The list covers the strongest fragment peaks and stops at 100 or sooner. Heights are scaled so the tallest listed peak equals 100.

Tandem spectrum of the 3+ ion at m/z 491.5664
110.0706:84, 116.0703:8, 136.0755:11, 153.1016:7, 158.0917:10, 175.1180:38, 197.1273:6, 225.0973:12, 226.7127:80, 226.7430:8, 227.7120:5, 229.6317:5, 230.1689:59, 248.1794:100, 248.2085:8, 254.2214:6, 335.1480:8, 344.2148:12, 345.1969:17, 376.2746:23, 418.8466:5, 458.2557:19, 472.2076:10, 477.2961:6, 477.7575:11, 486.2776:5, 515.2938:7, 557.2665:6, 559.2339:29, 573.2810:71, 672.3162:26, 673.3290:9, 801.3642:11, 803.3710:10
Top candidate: (tmt)-NNDPMLSHC(cam)R
Probability correct: 0.99
Modifications: a TMT 6/10/11-plex tag on the N-terminus and carbamidomethylation on C9; Error: -6.1 ppm; Explained intensity: 56%; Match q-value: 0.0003; Residues whose order the peaks leave open: none
Fragment matches: 110.07 [imm(H)], 158.09 [y1-NH3], 175.12 [y1], 225.10 [int SH], 230.17 [whole tag], 335.15 [y2], 344.21 [b1], 458.26 [b2], 472.21 [y3], 559.23 [y4], 573.28 [b3], 672.32 [y5], 673.33 [y5 iso1], 801.36 [b5], 803.37 [y6]

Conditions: The sample was obtained from Arabidopsis thaliana. Sample conditions: material: whole seedlings. Enzyme used for proteolysis: trypsin. Spectra were recorded on Q Exactive using HCD fragmentation.